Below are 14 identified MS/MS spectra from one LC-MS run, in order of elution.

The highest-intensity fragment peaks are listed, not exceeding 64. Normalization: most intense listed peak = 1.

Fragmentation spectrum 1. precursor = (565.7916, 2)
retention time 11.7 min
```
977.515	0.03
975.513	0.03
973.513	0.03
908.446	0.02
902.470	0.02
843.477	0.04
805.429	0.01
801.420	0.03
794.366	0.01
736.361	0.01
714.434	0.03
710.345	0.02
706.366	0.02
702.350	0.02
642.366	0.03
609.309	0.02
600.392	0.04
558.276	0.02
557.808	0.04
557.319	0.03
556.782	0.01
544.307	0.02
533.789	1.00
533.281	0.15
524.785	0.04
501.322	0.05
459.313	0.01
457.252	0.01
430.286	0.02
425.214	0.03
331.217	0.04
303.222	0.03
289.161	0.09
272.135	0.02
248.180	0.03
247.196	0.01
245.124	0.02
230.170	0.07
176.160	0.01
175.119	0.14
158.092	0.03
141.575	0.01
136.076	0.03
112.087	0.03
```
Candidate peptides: {"(+229.16)-TM(+15.99)VEYSR": 0.90}
Modifications: a TMT 6/10/11-plex tag on the N-terminus and oxidation on M2; Backbone bonds with an ion: 3 of 6
Explained peaks:
112.087: imm R-NH3
136.076: imm Y
158.092: y1-NH3
175.119: y1
230.170: intact tag
245.124: y2-NH3
303.222: a1
331.217: b1
425.214: y3
533.789: precursor-CH4SO²⁺
556.782: precursor-H2O²⁺
642.366: b4-CH4SO
706.366: b4
736.361: y6-CH4SO
805.429: b5-CH4SO

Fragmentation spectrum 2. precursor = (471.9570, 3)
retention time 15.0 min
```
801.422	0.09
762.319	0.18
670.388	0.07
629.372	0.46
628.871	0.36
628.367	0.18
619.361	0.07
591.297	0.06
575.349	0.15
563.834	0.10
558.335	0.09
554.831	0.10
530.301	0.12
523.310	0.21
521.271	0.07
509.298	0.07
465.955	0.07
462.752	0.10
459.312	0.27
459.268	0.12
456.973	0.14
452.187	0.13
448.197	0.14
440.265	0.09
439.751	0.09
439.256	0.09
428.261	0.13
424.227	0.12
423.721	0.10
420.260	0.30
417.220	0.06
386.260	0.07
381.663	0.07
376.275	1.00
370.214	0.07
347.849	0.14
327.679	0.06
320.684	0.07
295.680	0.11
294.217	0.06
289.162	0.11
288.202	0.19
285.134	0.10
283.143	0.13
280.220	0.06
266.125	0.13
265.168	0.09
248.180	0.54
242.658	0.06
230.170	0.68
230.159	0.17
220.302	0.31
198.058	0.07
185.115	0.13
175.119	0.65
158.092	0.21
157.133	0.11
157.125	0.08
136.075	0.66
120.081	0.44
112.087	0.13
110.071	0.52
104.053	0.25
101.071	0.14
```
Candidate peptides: {"(+229.16)-K(+229.16)HDLSSLR": 0.95}
Modifications: a TMT 6/10/11-plex tag on the N-terminus and a TMT 6/10/11-plex tag on K1; Backbone bonds with an ion: 4 of 7; Protein's organism: Oceanidesulfovibrio marinus
Explained peaks:
110.071: imm H
112.087: imm R-NH3
158.092: y1-NH3
175.119: y1
230.170: intact tag
288.202: y2
294.217: b1²⁺
420.260: b3²⁺
465.955: precursor-H2O³⁺
554.831: b6-H2O²⁺
563.834: b6²⁺
575.349: y5

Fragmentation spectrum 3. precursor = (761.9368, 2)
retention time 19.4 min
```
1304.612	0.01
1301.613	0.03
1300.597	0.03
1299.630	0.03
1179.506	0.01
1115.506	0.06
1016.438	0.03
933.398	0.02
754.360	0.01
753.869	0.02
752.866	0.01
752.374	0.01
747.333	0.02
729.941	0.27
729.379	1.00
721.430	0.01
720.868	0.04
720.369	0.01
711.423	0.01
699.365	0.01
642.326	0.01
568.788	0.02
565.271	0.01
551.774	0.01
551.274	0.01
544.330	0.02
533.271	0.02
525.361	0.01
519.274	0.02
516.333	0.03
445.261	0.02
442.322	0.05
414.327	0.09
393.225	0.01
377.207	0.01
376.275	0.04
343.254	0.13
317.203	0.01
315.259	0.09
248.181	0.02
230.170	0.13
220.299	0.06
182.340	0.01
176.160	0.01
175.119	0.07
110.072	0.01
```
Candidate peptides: {"(+229.16)-SQVM(+15.99)TGNAIK(+229.16)": 0.90}
Modifications: a TMT 6/10/11-plex tag on the N-terminus, oxidation on M4 and a TMT 6/10/11-plex tag on K10; Backbone bonds with an ion: 4 of 9
Explained peaks:
230.170: intact tag
317.203: b1
376.275: y1
445.261: b2
516.333: a3
544.330: b3
729.941: precursor-CH4SO²⁺
Apparently also in the isolation window: (+229.16)-IVM(+15.99)GEC(+57.02)GHAFR (2+, m/z 761.38): y1 175.119, y3 393.225, b2 442.322, y6 747.333, y8 933.398, y10 1179.506

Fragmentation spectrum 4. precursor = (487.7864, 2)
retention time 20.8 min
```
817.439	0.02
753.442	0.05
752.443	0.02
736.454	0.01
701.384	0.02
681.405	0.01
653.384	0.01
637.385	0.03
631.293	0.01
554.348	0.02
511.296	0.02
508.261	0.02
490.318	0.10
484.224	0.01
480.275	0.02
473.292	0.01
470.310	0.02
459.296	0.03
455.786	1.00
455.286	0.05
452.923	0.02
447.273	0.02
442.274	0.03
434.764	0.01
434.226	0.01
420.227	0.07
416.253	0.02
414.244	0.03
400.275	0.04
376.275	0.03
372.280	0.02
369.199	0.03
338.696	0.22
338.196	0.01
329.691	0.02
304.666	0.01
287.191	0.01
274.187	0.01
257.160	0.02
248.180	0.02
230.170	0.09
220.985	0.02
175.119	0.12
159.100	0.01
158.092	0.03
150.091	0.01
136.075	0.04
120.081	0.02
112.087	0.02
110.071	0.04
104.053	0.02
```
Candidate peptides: {"(+229.16)-GLPGM(+15.99)VR": 0.90}
Modifications: a TMT 6/10/11-plex tag on the N-terminus and oxidation on M5; Backbone bonds with an ion: 5 of 6
Explained peaks:
104.053: imm M
112.087: imm R-NH3
158.092: y1-NH3
175.119: y1
230.170: intact tag
257.160: y2-NH3
274.187: y2
287.191: b1
372.280: a2
400.275: b2
414.244: y4-CH4SO
455.786: precursor-CH4SO²⁺
511.296: y5-CH4SO
554.348: b4
637.385: b5-CH4SO
701.384: b5
736.454: b6-CH4SO

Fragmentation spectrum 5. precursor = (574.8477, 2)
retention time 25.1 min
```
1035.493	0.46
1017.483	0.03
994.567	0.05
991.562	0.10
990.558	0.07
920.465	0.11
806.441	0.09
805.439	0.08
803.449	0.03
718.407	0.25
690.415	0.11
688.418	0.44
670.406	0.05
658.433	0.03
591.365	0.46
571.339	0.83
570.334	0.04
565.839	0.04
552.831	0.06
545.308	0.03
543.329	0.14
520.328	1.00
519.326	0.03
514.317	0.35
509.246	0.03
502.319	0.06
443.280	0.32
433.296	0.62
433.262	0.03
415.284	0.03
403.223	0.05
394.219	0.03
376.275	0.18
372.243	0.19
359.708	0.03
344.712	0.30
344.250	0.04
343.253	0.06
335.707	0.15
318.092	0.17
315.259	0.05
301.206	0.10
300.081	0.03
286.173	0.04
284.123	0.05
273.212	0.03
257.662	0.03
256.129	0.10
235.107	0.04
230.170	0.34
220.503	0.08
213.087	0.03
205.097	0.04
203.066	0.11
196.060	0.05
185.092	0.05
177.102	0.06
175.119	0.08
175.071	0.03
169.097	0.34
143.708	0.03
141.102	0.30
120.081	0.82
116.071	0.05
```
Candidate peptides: {"(+229.16)-ITTLTNTR": 0.90}
Modifications: a TMT 6/10/11-plex tag on the N-terminus; Backbone bonds with an ion: 3 of 7; Protein's organism: Oceanidesulfovibrio marinus
Explained peaks:
175.119: y1
230.170: intact tag
315.259: a1
343.253: b1
565.839: precursor-H2O²⁺
658.433: b4
806.441: y7
Apparently also in the isolation window: (+229.16)-AAAAGFSDDPASGK(+229.16) (3+, m/z 574.98): b2 372.243, y1 376.275, y2 433.296, b3 443.280, b4 514.317, y3 520.328, b5 571.339, y4 591.365, y5 688.418, b6 718.407, y6 803.449, b7 805.439, b8 920.465, b9 1035.493

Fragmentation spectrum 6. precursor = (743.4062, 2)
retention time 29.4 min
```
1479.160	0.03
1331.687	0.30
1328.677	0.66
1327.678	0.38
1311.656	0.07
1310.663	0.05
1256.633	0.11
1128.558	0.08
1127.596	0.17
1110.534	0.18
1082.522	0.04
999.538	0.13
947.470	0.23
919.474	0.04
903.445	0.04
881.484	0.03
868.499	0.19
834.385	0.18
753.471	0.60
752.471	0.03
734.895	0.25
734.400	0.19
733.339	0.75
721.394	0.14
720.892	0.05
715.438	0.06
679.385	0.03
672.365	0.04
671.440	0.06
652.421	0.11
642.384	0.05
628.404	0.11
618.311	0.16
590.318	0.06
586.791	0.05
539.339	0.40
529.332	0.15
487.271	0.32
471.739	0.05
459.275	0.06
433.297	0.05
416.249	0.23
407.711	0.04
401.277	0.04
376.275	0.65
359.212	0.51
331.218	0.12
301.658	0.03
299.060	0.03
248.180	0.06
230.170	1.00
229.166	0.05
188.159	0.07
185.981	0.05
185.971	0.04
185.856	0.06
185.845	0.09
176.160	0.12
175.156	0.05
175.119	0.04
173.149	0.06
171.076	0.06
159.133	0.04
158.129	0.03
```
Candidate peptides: {"(+229.16)-EQMDTLYK(+229.16)": 0.99}
Modifications: a TMT 6/10/11-plex tag on the N-terminus and a TMT 6/10/11-plex tag on K8; Backbone bonds with an ion: 7 of 7; Protein's organism: Oceanidesulfovibrio marinus
Explained peaks:
230.170: intact tag
331.218: a1
359.212: b1
376.275: y1
459.275: a2
487.271: b2
539.339: y2
590.318: a3
618.311: b3
652.421: y3
733.339: b4
734.400: precursor-H2O²⁺
734.895: precursor-NH3²⁺
753.471: y4
834.385: b5
868.499: y5
919.474: a6
947.470: b6
999.538: y6
1110.534: b7
1127.596: y7

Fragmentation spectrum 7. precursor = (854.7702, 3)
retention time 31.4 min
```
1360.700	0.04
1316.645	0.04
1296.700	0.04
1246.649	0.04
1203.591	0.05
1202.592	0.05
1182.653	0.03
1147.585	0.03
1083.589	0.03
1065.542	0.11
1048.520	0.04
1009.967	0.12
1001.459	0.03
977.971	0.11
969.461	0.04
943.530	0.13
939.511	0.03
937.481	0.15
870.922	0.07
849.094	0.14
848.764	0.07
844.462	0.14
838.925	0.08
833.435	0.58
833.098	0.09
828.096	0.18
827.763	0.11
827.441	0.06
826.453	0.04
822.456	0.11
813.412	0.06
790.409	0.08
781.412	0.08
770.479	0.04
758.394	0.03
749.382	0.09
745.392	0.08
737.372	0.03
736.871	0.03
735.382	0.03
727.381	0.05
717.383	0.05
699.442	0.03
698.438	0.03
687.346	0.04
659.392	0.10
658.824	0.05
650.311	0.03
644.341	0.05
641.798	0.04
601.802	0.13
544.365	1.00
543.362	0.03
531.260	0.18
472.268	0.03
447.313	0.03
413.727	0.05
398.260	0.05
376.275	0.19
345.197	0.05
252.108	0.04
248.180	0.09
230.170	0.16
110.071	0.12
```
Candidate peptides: {"(+229.16)-DADITVVM(+15.99)GVNHQDYDPAK(+229.16)": 0.99}
Modifications: a TMT 6/10/11-plex tag on the N-terminus, oxidation on M8 and a TMT 6/10/11-plex tag on K19; Backbone bonds with an ion: 17 of 18; Protein's organism: Oceanidesulfovibrio marinus
Explained peaks:
110.071: imm H
230.170: intact tag
252.108: int(NH)
345.197: b1
376.275: y1
447.313: y2
531.260: b3
544.365: y3
601.802: y8²⁺
644.341: b4
650.311: y9-NH3²⁺
658.824: y9²⁺
659.392: y4
727.381: b5-H2O
736.871: y11²⁺
737.372: y11²⁺+i
745.392: b5
749.382: b12²⁺
813.412: b13²⁺
822.456: y5
826.453: b6-H2O
833.435: precursor-CH4SO³⁺
844.462: b6
848.764: precursor-H2O³⁺
849.094: precursor-NH3³⁺
870.922: b14²⁺
937.481: y6
943.530: b7
1001.459: b16-NH3²⁺
1009.967: b16²⁺
1048.520: y7-NH3
1065.542: y7
1083.589: b9-CH4SO
1147.585: b9
1182.653: b10-CH4SO
1202.592: y8
1203.591: y8+i
1246.649: b10
1296.700: b11-CH4SO
1316.645: y9
1360.700: b11

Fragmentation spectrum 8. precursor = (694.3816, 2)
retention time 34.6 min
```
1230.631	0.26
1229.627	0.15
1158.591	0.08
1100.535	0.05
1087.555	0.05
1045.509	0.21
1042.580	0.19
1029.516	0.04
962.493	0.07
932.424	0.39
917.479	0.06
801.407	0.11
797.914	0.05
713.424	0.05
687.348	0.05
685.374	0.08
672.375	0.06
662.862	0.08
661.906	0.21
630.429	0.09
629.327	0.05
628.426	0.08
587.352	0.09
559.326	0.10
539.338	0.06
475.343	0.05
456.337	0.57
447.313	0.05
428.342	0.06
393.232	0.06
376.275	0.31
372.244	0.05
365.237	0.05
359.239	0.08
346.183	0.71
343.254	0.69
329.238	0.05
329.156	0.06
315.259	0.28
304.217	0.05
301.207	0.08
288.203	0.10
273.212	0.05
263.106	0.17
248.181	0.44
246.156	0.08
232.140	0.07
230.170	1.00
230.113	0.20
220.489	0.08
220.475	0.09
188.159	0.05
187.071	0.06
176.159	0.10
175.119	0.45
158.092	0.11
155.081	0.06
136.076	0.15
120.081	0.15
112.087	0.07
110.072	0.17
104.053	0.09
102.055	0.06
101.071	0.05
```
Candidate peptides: {"(+229.16)-AAWQDVEAIR": 0.90}
Modifications: a TMT 6/10/11-plex tag on the N-terminus; Backbone bonds with an ion: 6 of 9; Protein's organism: Oceanidesulfovibrio marinus
Explained peaks:
101.071: imm Q
102.055: imm E
112.087: imm R-NH3
158.092: y1-NH3
175.119: y1
230.170: intact tag
273.212: a1
288.203: y2
301.207: b1
359.239: y3
372.244: b2
587.352: y5
685.374: precursor-H2O²⁺
801.407: b5
1029.516: b7
1087.555: y9

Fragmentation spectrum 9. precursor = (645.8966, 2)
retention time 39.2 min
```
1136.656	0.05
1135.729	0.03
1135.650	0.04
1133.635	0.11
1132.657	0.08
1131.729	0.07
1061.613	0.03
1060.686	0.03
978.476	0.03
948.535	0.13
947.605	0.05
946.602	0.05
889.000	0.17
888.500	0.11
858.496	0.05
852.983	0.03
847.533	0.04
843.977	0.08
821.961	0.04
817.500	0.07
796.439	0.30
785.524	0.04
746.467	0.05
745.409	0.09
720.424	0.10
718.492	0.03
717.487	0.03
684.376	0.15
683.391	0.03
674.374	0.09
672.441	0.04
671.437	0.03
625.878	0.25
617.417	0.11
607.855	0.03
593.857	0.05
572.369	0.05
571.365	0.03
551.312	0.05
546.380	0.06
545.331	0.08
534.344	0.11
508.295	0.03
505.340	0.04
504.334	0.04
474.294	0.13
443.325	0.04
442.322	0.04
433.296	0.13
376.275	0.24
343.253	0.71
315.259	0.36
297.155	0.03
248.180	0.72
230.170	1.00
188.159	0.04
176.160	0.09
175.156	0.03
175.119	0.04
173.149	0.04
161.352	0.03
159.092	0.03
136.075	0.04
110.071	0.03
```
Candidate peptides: {"(+229.16)-IMAEALGK(+229.16)": 0.99}
Modifications: a TMT 6/10/11-plex tag on the N-terminus and a TMT 6/10/11-plex tag on K8; Backbone bonds with an ion: 7 of 7
Explained peaks:
230.170: intact tag
315.259: a1
343.253: b1
376.275: y1
433.296: y2
474.294: b2
545.331: b3
546.380: y3
617.417: y4
674.374: b4
745.409: b5
746.467: y5
817.500: y6
858.496: b6
948.535: y7

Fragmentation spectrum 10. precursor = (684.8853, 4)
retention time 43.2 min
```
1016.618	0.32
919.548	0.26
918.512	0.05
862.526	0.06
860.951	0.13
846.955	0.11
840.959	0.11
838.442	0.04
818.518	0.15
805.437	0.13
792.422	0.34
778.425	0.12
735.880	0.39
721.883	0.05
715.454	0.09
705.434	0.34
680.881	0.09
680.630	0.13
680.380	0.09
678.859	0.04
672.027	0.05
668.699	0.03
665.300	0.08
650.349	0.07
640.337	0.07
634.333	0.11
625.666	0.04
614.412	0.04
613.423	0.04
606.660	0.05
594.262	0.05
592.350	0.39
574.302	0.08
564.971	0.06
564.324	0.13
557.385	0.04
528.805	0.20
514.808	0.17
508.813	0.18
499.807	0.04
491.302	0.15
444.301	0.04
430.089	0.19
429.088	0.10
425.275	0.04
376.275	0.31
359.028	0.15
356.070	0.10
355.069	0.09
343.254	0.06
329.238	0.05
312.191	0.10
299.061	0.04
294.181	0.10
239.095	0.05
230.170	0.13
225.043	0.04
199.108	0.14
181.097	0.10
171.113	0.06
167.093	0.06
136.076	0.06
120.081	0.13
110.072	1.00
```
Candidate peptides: {"(+229.16)-LTIGTFGHAGDGNLHPTILTDK(+229.16)": 0.99}
Modifications: a TMT 6/10/11-plex tag on the N-terminus and a TMT 6/10/11-plex tag on K22; Backbone bonds with an ion: 20 of 21; Protein's organism: Oceanidesulfovibrio marinus
Explained peaks:
110.072: imm H
120.081: imm F
171.113: int(IG)
181.097: int(PT-H2O)
199.108: int(PT)
230.170: intact tag
294.181: int(PTI-H2O)
312.191: int(PTI)
343.254: b1
376.275: y1
425.275: int(PTIL)
444.301: b2
491.302: y2
499.807: y7-H2O²⁺
508.813: y7²⁺
528.805: b8²⁺
557.385: b3
564.324: b9²⁺
574.302: b15³⁺
592.350: y3
606.660: b16³⁺
614.412: b4
625.666: y16³⁺
640.337: b17³⁺
650.349: b11²⁺
678.859: b12²⁺
680.380: precursor-H2O⁴⁺
680.630: precursor-NH3⁴⁺
680.881: precursor-NH3⁴⁺+i
705.434: y4
715.454: b5
735.880: b13²⁺
792.422: b14²⁺
805.437: y13²⁺
818.518: y5
840.959: y14²⁺
860.951: b15²⁺
862.526: b6
919.548: b7
1016.618: y7

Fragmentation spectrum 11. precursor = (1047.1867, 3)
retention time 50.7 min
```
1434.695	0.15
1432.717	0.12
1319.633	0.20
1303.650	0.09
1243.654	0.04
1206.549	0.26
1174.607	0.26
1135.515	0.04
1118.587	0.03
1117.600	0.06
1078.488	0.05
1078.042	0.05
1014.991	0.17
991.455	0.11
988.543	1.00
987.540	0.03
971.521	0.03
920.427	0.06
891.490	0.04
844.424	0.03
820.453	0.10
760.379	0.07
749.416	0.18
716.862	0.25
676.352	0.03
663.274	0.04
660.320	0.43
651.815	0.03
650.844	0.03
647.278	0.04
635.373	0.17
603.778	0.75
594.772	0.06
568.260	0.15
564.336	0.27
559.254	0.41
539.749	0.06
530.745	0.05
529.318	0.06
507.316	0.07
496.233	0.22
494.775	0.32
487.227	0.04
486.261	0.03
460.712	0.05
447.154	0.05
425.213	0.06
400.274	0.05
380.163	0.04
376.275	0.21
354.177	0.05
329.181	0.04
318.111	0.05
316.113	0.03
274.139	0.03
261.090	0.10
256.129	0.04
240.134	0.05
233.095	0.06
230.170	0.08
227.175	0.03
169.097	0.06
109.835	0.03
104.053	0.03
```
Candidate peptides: {"(+229.16)-ALDM(+15.99)DEASGALISSVMEGEPAANAGMK(+229.16)": 0.99}
Modifications: a TMT 6/10/11-plex tag on the N-terminus, oxidation on M4 and a TMT 6/10/11-plex tag on K27; Backbone bonds with an ion: 20 of 26; Protein's organism: Oceanidesulfovibrio marinus
Explained peaks:
104.053: imm M
169.097: int(PA)
227.175: int(LI)
230.170: intact tag
233.095: int(ME-CO)
240.134: int(PAA)
256.129: int(SSV-H2O)
261.090: int(ME)
274.139: int(SSV)
316.113: int(DEA)
318.111: int(MEG)
329.181: int(SGAL)
354.177: int(PAAN)
376.275: y1
425.213: int(PAANA)
447.154: int(MEGE)
486.261: y8-NH3²⁺
494.775: y8²⁺
507.316: y2
529.318: b3
564.336: y3
635.373: y4
676.352: b4
749.416: y5
820.453: y6
891.490: y7
920.427: b6
971.521: y8-NH3
988.543: y8
991.455: b7
1078.488: b8
1135.515: b9
1174.607: y10
1206.549: b10
1303.650: y11
1319.633: b11
1432.717: b12
1434.695: y12

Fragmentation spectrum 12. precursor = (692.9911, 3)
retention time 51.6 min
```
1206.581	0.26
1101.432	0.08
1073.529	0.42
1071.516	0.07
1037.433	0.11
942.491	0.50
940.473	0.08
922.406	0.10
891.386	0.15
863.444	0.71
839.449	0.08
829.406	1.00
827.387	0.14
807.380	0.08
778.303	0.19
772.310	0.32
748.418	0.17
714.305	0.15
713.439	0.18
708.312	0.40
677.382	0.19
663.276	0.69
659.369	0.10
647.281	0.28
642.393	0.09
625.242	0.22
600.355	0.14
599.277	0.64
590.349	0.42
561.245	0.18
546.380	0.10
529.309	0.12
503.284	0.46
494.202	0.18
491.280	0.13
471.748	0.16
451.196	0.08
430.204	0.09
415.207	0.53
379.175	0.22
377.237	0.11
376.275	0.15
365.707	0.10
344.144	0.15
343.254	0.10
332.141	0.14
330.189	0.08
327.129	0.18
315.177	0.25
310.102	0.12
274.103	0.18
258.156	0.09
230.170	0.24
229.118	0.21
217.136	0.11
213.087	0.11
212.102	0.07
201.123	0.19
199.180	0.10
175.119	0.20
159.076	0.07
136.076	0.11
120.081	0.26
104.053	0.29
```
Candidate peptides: {"(+229.16)-FGGVSADLDDVFMDGM(+15.99)R": 0.99}
Modifications: a TMT 6/10/11-plex tag on the N-terminus and oxidation on M16; Backbone bonds with an ion: 13 of 16; Protein's organism: Oceanidesulfovibrio marinus
Explained peaks:
104.053: imm M
120.081: imm F
175.119: y1
230.170: intact tag
258.156: y2-CH4SO
274.103: int(SAD)
315.177: y3-CH4SO
344.144: int(DLD)
377.237: b1
379.175: y3
430.204: y4-CH4SO
491.280: b3
494.202: y4
561.245: y5-CH4SO
590.349: b4
625.242: y5
659.369: b5-H2O
677.382: b5
708.312: y6-CH4SO
748.418: b6
772.310: y6
807.380: y7-CH4SO
863.444: b7
922.406: y8-CH4SO
1037.433: y9-CH4SO
1101.432: y9
1206.581: b10

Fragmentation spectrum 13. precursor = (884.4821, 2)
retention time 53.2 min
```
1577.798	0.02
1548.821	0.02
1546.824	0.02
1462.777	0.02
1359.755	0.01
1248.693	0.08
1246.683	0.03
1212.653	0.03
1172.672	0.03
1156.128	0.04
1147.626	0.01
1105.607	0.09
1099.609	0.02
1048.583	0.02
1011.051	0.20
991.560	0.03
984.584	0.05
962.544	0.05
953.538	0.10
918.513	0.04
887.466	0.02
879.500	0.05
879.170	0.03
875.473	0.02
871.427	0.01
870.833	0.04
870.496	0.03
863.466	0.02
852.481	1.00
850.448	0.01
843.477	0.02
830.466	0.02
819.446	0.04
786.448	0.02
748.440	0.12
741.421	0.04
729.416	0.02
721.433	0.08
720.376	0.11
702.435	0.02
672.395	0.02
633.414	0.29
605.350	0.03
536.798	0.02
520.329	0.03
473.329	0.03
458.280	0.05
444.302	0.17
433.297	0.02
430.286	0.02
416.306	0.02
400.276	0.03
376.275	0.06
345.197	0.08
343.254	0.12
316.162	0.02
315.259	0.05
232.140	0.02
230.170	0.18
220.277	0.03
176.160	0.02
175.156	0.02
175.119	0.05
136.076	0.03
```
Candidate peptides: {"(+229.16)-DLFDVVTAGVVTM(+15.99)R": 0.90}
Modifications: a TMT 6/10/11-plex tag on the N-terminus and oxidation on M13; Backbone bonds with an ion: 9 of 13
Explained peaks:
175.119: y1
230.170: intact tag
345.197: b1
430.286: a2
458.280: b2
605.350: b3
720.376: b4
786.448: y8-CH4SO
819.446: b5
850.448: y8
852.481: precursor-CH4SO²⁺
875.473: precursor-H2O²⁺
918.513: b6
984.584: y10-CH4SO
1048.583: y10
1099.609: y11-CH4SO
1147.626: b9
1246.683: b10
1359.755: y13-CH4SO

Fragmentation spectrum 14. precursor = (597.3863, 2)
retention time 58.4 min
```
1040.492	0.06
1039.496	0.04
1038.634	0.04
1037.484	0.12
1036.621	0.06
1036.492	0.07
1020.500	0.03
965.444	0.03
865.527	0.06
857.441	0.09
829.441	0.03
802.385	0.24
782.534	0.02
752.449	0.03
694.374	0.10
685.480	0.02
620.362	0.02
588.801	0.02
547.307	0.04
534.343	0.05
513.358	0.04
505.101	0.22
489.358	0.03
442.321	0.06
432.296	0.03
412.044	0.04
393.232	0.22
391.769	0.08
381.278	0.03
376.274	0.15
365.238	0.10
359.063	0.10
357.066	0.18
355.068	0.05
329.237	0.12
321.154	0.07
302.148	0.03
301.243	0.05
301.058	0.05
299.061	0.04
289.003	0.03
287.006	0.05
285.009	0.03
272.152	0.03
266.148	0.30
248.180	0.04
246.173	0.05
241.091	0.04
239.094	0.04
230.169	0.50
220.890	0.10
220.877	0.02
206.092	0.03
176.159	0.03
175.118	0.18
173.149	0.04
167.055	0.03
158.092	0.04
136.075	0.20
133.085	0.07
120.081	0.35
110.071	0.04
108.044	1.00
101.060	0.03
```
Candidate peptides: {"(+229.16)-VLAFGTK(+229.16)": 0.90}
Modifications: a TMT 6/10/11-plex tag on the N-terminus and a TMT 6/10/11-plex tag on K7; Backbone bonds with an ion: 5 of 6; Protein's organism: Oceanidesulfovibrio marinus
Explained peaks:
120.081: imm F
230.169: intact tag
301.243: a1
329.237: b1
376.274: y1
442.321: b2
513.358: b3
534.343: y3
752.449: y5
865.527: y6
Apparently also in the isolation window: (+229.16)-YPGFYYR (2+, m/z 597.81): y1 175.118, b3 547.307, b4 694.374, y6 802.385, b5 857.441, b6 1020.500

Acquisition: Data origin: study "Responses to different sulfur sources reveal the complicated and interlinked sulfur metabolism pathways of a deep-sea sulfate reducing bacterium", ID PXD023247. The sample comes from Oceanidesulfovibrio marinus. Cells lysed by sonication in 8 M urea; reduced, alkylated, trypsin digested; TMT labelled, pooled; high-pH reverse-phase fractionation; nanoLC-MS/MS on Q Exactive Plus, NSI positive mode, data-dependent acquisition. Experimental condition: run type: fraction series; strain: CS1; material: cells. Proteins were subjected to digestion with trypsin. The mass spectrometer used was Q Exactive Plus, with HCD as the fragmentation method.